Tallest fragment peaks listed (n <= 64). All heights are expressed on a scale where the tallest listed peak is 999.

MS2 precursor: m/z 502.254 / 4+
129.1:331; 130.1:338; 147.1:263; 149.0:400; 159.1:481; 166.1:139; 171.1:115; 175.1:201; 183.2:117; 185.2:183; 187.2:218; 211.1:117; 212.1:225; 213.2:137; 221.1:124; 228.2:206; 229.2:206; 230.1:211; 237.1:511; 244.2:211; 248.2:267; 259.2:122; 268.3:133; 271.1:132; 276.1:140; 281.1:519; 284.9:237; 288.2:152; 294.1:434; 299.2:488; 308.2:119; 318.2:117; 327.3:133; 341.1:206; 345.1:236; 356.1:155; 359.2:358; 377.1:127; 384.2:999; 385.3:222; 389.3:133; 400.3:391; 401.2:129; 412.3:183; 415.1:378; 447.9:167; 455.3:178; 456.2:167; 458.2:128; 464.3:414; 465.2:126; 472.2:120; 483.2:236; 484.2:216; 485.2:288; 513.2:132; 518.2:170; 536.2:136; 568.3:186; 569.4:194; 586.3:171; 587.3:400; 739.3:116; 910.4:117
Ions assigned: y(1)+ (147.1), y(4)+ (518.2), b(2)+ (281.1), b(3)+ (384.2), b(4)+ (483.2), b(8)++ (485.2), y(1)-H2O+ (129.1), b(2)-H3PO4+ (183.2), a(3)+ (356.1)
First choice: [+42.0106]-AS[+79.9663]CVMLNKVAHLVQDKK
Posterior probability: 85%
Lower-ranked matches: AS[+79.9663]CVMLNKVAHLVQDK[+42.0106]K (prob. 10%)
Too few site-determining ions to place the modification firmly.
Chemical formula: C83H145N24O27PS2; Bond coverage: 6 of 16; Neutral mass: 2004.987 Da

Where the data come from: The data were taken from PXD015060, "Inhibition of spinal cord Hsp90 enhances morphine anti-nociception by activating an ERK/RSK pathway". Sample: Mus musculus. Experimental condition: material: spinal cord lysate; extract: SDS-PAGE gel slice, in-gel trypsin digest. MS used: Orbitrap Fusion Lumos. The fragment scans are low resolution (about ±0.5 m/z).